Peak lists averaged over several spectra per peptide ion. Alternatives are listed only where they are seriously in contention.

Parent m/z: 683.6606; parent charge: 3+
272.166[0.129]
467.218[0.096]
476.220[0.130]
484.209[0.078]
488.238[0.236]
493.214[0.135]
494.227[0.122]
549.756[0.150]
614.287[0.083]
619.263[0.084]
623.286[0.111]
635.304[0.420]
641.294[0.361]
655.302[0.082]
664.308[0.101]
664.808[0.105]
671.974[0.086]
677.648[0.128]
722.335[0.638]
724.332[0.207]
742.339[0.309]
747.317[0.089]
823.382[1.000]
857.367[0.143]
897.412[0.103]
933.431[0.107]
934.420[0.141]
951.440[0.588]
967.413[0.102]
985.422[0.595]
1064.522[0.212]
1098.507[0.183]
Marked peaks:
272.166: y2
467.218: y8-H2O++
476.220: y8++
484.209: b9-H2O++
488.238: y4
493.214: b9++
494.227: b5
549.756: b10++
619.263: internal PGTFTN[+0.9840]
623.286: b6-H2O
635.304: y5
641.294: b6
655.302: b12-H2O++
664.308: b12++
664.808: b12++ M+1
677.648: parent-H2O+++
722.335: y6
724.332: b7-H2O
742.339: b7
823.382: y7
857.367: b8
897.412: y16-NH3++
933.431: y8-H2O
934.420: y8-NH3
951.440: y8
967.413: b9-H2O
985.422: b9
1064.522: y9
1098.507: b10
Likeliest peptide: HTPGTFTN[+0.9840]QLQTSFSEPR [strong, 95%]
Mods: deamidation on N8
Molecular formula: C89H133N25O31
Share of listed intensity explained: 96%
Stretches of unproven order: H1-T5, S15-E16, P17-R18

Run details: Source organism: Zea mays. The fragmentation method was CID.